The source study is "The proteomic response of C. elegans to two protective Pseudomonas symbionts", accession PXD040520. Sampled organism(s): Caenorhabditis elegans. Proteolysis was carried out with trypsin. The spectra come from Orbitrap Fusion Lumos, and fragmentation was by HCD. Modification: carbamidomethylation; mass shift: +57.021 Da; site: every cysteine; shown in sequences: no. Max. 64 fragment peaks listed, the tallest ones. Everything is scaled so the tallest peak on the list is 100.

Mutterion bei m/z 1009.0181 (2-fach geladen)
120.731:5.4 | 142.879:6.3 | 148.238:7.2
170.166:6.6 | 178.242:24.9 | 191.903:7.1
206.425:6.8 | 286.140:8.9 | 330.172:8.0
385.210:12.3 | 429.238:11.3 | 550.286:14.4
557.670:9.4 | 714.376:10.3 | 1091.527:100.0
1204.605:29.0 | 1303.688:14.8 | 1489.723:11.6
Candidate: VSELVDAVIPSDELSNTTK
Confidence: 90%
Modifications: none
Elemental formula: C86H145N21O34
Monoisotopic mass: 2016.0263 Da
Precursor mass error: -2.3 ppm
Share of listed intensity explained: 72%
Bonds covered: 6 of 18
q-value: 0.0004
Protein: Protein npp-24 (npp-24, Q09372)
Protein's organism: Caenorhabditis elegans
Observed mass: 2016.022 Da
Peaks accounted for: 550.286 = y5+, 1091.527 = y10+, 1204.605 = y11+, 1303.688 = y12+, 1489.723 = y14+, 429.238 = b4+, 714.376 = b7+, 286.140 = int(VDA), 385.210 = int(VDAV)